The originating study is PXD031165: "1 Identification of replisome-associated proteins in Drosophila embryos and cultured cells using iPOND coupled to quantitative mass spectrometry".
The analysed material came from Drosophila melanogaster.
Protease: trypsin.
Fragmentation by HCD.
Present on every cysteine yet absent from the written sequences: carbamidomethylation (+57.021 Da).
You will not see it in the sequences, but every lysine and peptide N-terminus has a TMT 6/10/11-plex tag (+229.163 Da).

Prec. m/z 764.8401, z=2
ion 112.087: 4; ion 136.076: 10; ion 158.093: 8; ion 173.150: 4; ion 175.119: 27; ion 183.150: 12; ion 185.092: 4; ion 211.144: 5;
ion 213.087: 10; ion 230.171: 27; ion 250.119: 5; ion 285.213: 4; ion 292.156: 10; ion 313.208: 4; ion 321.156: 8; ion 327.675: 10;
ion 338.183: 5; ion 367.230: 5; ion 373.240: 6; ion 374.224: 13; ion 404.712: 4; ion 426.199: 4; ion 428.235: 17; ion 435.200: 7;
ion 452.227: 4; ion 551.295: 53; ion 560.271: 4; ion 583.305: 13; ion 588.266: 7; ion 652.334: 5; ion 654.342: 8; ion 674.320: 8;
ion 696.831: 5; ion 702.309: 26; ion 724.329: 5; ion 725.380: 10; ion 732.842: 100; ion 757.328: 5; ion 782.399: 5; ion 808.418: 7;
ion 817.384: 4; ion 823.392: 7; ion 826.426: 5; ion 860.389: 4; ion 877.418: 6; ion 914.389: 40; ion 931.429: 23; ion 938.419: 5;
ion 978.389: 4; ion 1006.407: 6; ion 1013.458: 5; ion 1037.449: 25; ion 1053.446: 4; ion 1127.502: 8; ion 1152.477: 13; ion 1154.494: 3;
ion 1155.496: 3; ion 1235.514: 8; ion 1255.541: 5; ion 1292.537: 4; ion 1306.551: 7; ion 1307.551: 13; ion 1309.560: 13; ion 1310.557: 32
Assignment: M(ox)DCNPDVNYR
Probability: 99%
Also possible: none in contention
Modifications: oxidation on M1
Elemental formula: C59[13C]4H98N17[15N]O22S2
Calculated monoisotopic mass: 1527.6649 Da
Mass error: +0.5 ppm
Source protein: LD23647p (Dmel\CG5787, Q9VK59)
Protein positions: 161-170
Order not fixed by the main ion series: N4-D6
Interpreted peaks: imm(R-17) (112.09) | imm(Y) (136.08) | y1-17 (158.09) | y1 (175.12) | whole tag (230.17) | y2-17 (321.16) | y2 (338.18) | int NPDV (426.20) | b2-64 (428.24) | y3-17 (435.20) | y3 (452.23) | y4 (551.30) | b3-64 (588.27) | b4-64 (702.31) | p-64^2 (732.84) | y7-17 (860.39) | y7 (877.42) | b6-64 (914.39) | b6 (978.39) | b7-64 (1013.46) | y8 (1037.45) | b8-64 (1127.50) | y9 (1152.48)